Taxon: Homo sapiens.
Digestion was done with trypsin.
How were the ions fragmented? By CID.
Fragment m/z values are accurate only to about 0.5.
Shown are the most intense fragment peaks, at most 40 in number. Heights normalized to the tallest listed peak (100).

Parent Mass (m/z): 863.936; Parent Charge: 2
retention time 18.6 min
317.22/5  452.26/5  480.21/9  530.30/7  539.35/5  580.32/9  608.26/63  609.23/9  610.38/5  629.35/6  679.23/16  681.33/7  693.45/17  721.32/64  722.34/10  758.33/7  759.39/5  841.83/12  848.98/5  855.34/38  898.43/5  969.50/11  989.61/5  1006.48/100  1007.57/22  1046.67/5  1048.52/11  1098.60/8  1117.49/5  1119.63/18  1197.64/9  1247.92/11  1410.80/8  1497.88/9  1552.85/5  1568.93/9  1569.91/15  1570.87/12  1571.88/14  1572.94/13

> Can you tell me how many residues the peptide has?
A total of 13 residues.

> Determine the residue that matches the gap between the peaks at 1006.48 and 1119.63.
The interval measures 113.15 and matches leucine or isoleucine (L/I), residue mass 113.08.

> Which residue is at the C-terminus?
R, that is, arginine.

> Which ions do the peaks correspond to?
y6 (679.23), y9 +PTE (1006.48), y10 +I (1119.63), y12 +YQ (1410.80), b1 +[TMT6plex]-S (317.22), b2 +Y (480.21), b3 +Q (608.26), b4 +I (721.32), b7 +PTE (1048.52), b12 (1552.85), y9-NH3 (989.61), a2 (452.26), a3 (580.32), a4 (693.45), precursor-H2O^2 (855.34), b3 M+1 (609.23), b4 M+1 (722.34), y9 M+1 (1007.57)

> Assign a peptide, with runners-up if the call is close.
  [TMT6plex]-SYQIPTENSMTAR: almost certain, 99%

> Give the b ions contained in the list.
b1, b2, b3, b4, b7 and b12.

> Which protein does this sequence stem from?
Desmoglein-2 (DSG2, Q14126), residues 1060 to 1072.

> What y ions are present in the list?
y6, y9, y10 and y12.